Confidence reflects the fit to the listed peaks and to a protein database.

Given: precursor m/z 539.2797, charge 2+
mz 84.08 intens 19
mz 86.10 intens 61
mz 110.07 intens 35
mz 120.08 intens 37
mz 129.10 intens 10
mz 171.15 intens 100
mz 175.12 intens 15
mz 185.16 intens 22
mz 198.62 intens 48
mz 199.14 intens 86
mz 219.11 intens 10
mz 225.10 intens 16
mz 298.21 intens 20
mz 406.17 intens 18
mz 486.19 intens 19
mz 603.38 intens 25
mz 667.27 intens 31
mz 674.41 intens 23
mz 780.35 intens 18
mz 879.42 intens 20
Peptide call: VVVLSSSHSY [0.85]; alternatively none of these [0.15]
Mods: none
Molecular formula: C48H76N12O16
Precursor error: -5.0 ppm
Share of listed intensity explained: 64%
Backbone bonds with an ion: 4 of 9
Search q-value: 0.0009
Observed mass: 1076.545 Da
Fragment annotation: 406.17 [y3], 667.27 [y6], 780.35 [y7], 879.42 [y8], 199.14 [b2], 298.21 [b3], 171.15 [a2], 225.10 [int(SH)], 86.10 [L/I immonium], 110.07 [H immonium]

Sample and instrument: Sample organism: Bos taurus. Cells incubated 12 h in RPMI with 20% EV-depleted FCS; EV isolated from supernatant by ultracentrifugation, trypsin-digested; nanoLC-MS/MS on Q Exactive HF with Ultimate 3000; label-free quantification in Progenesis QI, Mascot search. Sample details: strain: TBL20 (BL20 infected with Theileria annulata Hissar); material: extracellular vesicles from culture supernatant; treatment: Theileria annulata infection; time: 12 hours conditioning; medium: RPMI with 20% EV-depleted fetal calf serum; extract: ultracentrifugation EV pellet, tryptic digest. The peptides come from proteins digested with trypsin.